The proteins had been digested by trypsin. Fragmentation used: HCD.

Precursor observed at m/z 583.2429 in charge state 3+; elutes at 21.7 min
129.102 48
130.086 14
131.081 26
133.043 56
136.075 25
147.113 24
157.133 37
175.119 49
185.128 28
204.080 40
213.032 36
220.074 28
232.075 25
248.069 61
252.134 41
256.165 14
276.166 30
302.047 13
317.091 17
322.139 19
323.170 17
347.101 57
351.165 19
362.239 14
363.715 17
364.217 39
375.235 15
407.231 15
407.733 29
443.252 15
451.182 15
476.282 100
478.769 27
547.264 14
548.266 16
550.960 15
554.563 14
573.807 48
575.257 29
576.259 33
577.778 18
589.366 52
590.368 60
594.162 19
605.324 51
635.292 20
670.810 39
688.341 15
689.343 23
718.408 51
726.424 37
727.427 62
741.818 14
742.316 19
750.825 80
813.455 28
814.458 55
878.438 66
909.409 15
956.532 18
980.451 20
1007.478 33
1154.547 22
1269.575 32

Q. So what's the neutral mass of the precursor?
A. 1746.707 Da, obtained as 3 × (m/z − 1.00728).

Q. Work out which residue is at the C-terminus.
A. Residue: lysine (K).

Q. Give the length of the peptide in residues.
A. The peptide has 14 residues.

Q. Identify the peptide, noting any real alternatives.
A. {"SC[Carbamidomethyl]C[Carbamidomethyl]ADFEC[Carbamidomethyl]LENSKK": "99%"}

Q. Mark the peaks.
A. 147.11 = y1, 362.24 = y3, 476.28 = y4, 605.32 = y5, 718.41 = y6, 878.44 = y7, 1007.48 = y8, 1154.55 = y9, 577.78 = y9++, 1269.58 = y10, 635.29 = y10++, 670.81 = y11++, 750.83 = y12++, 248.07 = b2, 594.16 = b5, 129.10 = y1-H2O, 130.09 = y1-NH3, 741.82 = y12-H2O++, 742.32 = y12-NH3++, 220.07 = a2, 347.10 = internal C[Carbamidomethyl]AD, 133.04 = imm C(cam)

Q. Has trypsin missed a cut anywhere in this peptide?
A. After K13; 1 in total.

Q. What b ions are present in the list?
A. b2 and b5.

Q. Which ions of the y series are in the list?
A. y1, y3, y4, y5, y6, y7, y8, y9, y10, y11 and y12.